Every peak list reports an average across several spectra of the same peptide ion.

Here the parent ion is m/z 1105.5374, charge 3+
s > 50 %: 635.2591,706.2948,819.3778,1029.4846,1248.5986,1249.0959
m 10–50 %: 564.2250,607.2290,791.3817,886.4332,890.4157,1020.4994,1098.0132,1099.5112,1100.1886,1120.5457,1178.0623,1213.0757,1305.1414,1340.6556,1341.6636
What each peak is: {"886.4332": "y8+", "1120.5457": "y10+", "1020.4994": "y19++", "1213.0757": "y23++", "1248.5986": "y24++", "1305.1414": "y25++", "1340.6556": "y26++", "1029.4846": "y30+++", "564.2250": "b5+", "635.2591": "b6+", "706.2948": "b7+", "819.3778": "b8+", "890.4157": "b9+", "1098.0132": "b22++", "791.3817": "a8+", "1099.5112": "precursor-H2O+++", "1249.0959": "y24++ 13C"}
Proposed sequence: VEYGDAAIAADQAGAHVISHAFPHTYGQPLAH (strong)
Modified residues: none
Chemical formula: C149H216N42O45
Calculated monoisotopic mass: 3313.5905 Da
Cleavages seen: 9 of 31

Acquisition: Sample origin: Zea mays. Fragmentation used: CID.